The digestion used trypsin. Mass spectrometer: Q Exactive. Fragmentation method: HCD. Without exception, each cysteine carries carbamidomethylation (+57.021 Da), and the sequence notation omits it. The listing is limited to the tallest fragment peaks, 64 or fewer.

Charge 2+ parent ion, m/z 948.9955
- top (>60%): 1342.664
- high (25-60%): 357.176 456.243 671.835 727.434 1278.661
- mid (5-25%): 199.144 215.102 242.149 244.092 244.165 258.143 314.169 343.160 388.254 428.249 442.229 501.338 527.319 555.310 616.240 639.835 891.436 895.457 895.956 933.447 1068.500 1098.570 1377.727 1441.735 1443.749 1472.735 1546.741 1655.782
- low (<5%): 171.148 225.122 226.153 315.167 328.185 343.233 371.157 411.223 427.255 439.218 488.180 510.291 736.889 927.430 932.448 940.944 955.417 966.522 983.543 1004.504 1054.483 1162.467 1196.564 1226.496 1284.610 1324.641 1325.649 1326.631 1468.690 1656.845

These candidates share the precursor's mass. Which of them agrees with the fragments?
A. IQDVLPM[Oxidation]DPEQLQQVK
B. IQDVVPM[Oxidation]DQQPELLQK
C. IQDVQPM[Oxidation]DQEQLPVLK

(B)

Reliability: probable
Annotation: y11+ = 1342.664 | b3+ = 357.176 | y11-CH4SO+ = 1278.661 | b4+ = 456.243 | y6+ = 727.434 | y11++ = 671.835 | b2+ = 242.149 | a4+ = 428.249 | int(QDV) = 343.160 | int(QDVV) = 442.229 | int(QD) = 244.092 | int(DVV) = 314.169 | y12+ = 1441.735 | int(PM[Oxidation]DQQ) = 616.240 | b5+ = 555.310 | int(DV) = 215.102 | y12-CH4SO+ = 1377.727 | y9+ = 1098.570 | y11-CH4SO++ = 639.835 | y4+ = 501.338 | y3+ = 388.254 | int(VV) = 199.144 | a5+ = 527.319 | y2-NH3+ = 258.143 | y11-NH3+ = 1325.649 | y8-NH3+ = 966.522 | b2-NH3+ = 225.122 | y11-H2O+ = 1324.641 | int(PM[Oxidation]DQ) = 488.180 | y8+ = 983.543 | int(DVVP) = 411.223 | int(VV-CO) = 171.148 | b4-NH3+ = 439.218